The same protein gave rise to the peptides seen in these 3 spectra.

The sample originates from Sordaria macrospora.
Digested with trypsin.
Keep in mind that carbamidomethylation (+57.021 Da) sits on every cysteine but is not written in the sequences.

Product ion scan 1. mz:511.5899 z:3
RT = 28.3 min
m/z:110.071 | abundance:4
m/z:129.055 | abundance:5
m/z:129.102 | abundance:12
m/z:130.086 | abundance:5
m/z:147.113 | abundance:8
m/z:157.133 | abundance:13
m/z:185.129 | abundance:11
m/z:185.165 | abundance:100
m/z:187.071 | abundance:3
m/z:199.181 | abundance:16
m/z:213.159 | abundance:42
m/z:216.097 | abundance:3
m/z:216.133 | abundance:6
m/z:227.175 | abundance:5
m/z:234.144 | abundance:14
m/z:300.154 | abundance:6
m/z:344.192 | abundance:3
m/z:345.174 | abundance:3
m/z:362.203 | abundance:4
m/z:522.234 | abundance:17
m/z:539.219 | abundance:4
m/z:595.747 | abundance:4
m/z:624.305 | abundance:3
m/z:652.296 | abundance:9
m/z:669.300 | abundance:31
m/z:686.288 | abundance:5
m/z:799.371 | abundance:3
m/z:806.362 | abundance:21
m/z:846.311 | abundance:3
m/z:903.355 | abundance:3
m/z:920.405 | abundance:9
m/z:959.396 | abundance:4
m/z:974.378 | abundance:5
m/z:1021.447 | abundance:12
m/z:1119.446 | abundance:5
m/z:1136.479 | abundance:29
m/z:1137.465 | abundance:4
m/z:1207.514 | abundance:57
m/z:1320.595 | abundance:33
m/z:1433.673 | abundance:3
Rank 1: VLIADTNHFCQSK (99%)
Peaks accounted for: 147.113 y1 | 234.144 y2 | 362.203 y3 | 522.234 y4 | 669.300 y5 | 806.362 y6 | 920.405 y7 | 1021.447 y8 | 1136.479 y9 | 1207.514 y10 | 1320.595 y11 | 1433.673 y12 | 213.159 b2 | 129.102 y1-H2O | 130.086 y1-NH3 | 216.133 y2-H2O | 344.192 y3-H2O | 345.174 y3-NH3 | 1119.446 y9-NH3 | 595.747 y10-NH3++ | 652.296 y11-NH3++ | 185.165 a2 | 157.133 internal-IA-CO | 185.129 internal-IA | 187.071 internal-AD | 199.181 internal-LI-CO | 216.097 internal-TN | 227.175 internal-LI | 300.154 internal-IAD | 110.071 immonium H

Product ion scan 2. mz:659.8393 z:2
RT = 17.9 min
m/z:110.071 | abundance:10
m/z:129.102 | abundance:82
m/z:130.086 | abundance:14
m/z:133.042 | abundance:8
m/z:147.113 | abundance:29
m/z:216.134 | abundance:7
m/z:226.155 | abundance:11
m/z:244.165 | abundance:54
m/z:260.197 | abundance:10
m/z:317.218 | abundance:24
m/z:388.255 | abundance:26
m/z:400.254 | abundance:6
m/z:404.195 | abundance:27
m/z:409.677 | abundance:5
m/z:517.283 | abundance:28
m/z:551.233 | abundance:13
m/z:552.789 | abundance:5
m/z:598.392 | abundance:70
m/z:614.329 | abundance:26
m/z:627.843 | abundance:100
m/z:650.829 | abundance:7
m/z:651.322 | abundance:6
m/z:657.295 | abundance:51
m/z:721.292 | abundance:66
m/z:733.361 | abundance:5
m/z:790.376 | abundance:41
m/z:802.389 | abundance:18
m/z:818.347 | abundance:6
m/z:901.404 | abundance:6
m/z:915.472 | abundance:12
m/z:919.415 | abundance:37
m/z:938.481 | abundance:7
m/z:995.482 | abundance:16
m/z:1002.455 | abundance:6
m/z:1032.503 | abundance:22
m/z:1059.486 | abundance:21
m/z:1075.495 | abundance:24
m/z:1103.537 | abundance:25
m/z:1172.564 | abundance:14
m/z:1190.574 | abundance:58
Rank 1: KSALEGTDICPK (99%)
Peaks accounted for: 147.113 y1 | 244.165 y2 | 404.195 y3 | 517.283 y4 | 733.361 y6 | 790.376 y7 | 919.415 y8 | 1032.503 y9 | 1103.537 y10 | 1190.574 y11 | 216.134 b2 | 400.254 b4 | 802.389 b8 | 915.472 b9 | 1075.495 b10 | 1172.564 b11 | 129.102 y1-H2O | 130.086 y1-NH3 | 226.155 y2-H2O | 901.404 y8-H2O | 650.829 precursor-H2O++ | 651.322 precursor-NH3++ | 133.042 immonium C(cam)

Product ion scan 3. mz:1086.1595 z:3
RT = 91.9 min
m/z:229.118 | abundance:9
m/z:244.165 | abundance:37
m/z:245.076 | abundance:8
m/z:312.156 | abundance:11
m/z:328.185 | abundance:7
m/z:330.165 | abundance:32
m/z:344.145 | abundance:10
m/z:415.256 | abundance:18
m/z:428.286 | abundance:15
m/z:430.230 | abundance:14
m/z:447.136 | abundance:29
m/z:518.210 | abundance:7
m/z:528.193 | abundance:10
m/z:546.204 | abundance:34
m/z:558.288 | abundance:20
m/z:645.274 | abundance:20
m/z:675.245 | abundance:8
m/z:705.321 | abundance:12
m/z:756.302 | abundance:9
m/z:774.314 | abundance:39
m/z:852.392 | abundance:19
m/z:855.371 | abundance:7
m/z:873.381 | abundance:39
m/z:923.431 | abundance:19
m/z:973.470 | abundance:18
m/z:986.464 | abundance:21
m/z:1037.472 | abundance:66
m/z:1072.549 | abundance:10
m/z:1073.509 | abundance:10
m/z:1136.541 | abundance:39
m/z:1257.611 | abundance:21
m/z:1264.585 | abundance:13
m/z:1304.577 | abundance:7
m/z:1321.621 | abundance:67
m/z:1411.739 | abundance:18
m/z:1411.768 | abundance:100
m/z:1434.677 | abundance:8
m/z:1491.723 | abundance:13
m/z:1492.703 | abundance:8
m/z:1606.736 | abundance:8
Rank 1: DSDEVVEVISCASSTADGLGQVNAFM[Oxidation]GAGEPK (99%)
Peaks accounted for: 244.165 y2 | 430.230 y4 | 558.288 y6 | 705.321 y7 | 852.392 y8 | 923.431 y9 | 1037.472 y10 | 1136.541 y11 | 1264.585 y12 | 1321.621 y13 | 1491.723 y15 | 1606.736 y16 | 447.136 b4 | 546.204 b5 | 645.274 b6 | 774.314 b7 | 873.381 b8 | 986.464 b9 | 1073.509 b10 | 1304.577 b12 | 973.470 y10-CH4SO | 528.193 b5-H2O | 756.302 b7-H2O | 855.371 b8-H2O | 518.210 a5 | 229.118 internal-EV | 245.076 internal-DE | 328.185 internal-EVV | 344.145 internal-DEV

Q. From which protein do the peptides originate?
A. alpha-amylase (SMACR_03618, A0A8S9A1M9).

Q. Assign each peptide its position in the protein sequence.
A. VLIADTNHFCQSK (410-422), DSDEVVEVISCASSTADGLGQVNAFMGAGEPK (452-483), KSALEGTDICPK (488-499).

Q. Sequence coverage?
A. 11% of the protein: 57 of 535 residues.